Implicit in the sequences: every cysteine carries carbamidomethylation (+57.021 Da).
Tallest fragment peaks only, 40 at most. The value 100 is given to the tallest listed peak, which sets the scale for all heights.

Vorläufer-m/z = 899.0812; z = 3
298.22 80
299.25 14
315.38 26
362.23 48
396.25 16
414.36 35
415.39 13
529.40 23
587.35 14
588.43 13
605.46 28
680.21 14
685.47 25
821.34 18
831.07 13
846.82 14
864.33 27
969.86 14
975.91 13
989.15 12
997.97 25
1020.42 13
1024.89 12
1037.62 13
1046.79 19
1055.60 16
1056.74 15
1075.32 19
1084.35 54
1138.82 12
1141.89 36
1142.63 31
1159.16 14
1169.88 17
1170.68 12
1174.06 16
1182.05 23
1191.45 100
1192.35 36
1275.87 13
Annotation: -
Possible sequences: unassigned

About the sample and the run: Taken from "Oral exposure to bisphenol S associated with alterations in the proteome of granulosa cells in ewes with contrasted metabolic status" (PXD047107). Taxon: Ovis aries. Conditions of this sample: strain: Ile-de-France; material: granulosa cells from preovulatory follicles; fraction: gel band 3. For digestion, trypsin was used. Spectra from LTQ Orbitrap Velos. The fragment scans are low resolution (about ±0.5 m/z).